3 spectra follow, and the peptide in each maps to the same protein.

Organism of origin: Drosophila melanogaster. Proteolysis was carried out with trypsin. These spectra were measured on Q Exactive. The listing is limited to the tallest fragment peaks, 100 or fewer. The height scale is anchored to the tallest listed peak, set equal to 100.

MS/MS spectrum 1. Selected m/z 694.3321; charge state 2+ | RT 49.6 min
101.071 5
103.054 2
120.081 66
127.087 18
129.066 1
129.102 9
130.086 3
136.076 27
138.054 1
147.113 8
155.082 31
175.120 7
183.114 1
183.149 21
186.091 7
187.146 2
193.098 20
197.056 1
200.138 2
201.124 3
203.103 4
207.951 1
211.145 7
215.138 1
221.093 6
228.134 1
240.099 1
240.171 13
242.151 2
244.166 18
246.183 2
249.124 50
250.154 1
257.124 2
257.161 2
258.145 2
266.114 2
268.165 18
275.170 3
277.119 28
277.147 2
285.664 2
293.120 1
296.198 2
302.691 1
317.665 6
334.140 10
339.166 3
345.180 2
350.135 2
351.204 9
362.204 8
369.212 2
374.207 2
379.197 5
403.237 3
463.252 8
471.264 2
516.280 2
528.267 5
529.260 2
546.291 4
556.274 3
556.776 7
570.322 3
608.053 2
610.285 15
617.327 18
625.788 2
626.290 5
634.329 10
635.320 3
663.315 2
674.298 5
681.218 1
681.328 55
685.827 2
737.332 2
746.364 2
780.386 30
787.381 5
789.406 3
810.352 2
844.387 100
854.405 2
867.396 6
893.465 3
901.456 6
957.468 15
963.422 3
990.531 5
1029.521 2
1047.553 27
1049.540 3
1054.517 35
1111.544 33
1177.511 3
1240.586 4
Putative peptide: FEGPIYAM[Oxidation]TSQK (confident)
Assigned peaks:
101.071 imm. Q
120.081 imm. F
127.087 int. GP-CO
129.102 y1-H2O
130.086 y1-NH3
136.076 imm. Y
147.113 y1
155.082 int. GP
183.149 int. PI-CO
211.145 int. PI
249.124 a2
257.161 y2-H2O
258.145 y2-NH3
268.165 int. GPI
275.170 y2
277.119 b2
334.140 b3
345.180 y3-NH3
362.204 y3
374.207 int. PIY
463.252 y4
546.291 y5-CH4SO
556.274 y10++
610.285 y5
617.327 y6-CH4SO
663.315 y6-H2O
681.328 y6
685.827 precursor-NH3++
780.386 y7-CH4SO
844.387 y7
957.468 y8
990.531 y9-CH4SO
1054.517 y9
1111.544 y10
1240.586 y11

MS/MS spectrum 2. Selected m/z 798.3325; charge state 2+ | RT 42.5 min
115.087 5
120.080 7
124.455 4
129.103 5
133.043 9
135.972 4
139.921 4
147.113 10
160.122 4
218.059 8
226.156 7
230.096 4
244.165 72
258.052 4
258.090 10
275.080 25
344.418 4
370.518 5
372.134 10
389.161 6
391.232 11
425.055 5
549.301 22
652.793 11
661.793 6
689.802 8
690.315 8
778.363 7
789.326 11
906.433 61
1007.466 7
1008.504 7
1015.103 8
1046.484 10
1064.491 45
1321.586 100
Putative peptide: C[Carbamidomethyl]GGPC[Carbamidomethyl]GTGANDGTFPK (confident)
Assigned peaks:
120.080 imm. F
129.103 y1-H2O
133.043 a1
147.113 y1
218.059 b2
226.156 y2-H2O
230.096 int. PC[Carbamidomethyl]-CO
244.165 y2
258.090 int. PC[Carbamidomethyl]
275.080 b3
372.134 b4
391.232 y3
549.301 y5
652.793 y13-NH3++
689.802 y14++
778.363 y7
789.326 precursor-H2O++
906.433 y9
1007.466 y10
1046.484 y11-H2O
1064.491 y11
1321.586 y13

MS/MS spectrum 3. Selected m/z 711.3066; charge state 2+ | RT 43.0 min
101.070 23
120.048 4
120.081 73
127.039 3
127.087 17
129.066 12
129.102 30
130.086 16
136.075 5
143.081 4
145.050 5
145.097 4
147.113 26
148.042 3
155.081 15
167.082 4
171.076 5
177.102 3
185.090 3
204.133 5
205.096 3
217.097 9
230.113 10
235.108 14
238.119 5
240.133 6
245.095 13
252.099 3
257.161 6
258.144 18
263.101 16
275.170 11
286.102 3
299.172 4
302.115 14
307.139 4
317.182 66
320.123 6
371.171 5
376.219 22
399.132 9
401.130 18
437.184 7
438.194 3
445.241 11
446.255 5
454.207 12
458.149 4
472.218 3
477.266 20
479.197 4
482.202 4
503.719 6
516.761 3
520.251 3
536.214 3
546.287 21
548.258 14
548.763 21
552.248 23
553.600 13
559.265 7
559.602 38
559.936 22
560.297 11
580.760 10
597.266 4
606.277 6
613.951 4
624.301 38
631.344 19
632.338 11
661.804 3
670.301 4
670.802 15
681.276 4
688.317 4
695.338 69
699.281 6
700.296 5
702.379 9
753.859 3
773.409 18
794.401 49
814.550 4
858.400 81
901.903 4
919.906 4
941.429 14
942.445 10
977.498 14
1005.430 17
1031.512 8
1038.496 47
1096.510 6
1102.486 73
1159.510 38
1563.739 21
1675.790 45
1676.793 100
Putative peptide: FDGPM[Oxidation]YAM[Oxidation]TTQK (confident)
Assigned peaks:
101.070 imm. Q
120.081 imm. F
129.102 y1-H2O
130.086 y1-NH3
136.075 imm. Y
147.113 y1
235.108 a2
245.095 b2-H2O
257.161 y2-H2O
258.144 y2-NH3
263.101 b2
275.170 y2
302.115 b3-H2O
320.123 b3
376.219 y3
477.266 y4
479.197 int. PM[Oxidation]YA
624.301 y5
631.344 y6-CH4SO
695.338 y6
794.401 y7-CH4SO
858.400 y7
1005.430 y8
1038.496 y9-CH4SO
1102.486 y9
1159.510 y10

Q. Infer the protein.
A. GH14048p (anon-WO0140519.212, Q9VE97).

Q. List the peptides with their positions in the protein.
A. FEGPIYAMTSQK (133-144), FDGPMYAMTTQK (345-356), CGGPCGTGANDGTFPK (475-490).

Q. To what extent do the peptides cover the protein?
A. Covered residues: 40/494 (8%).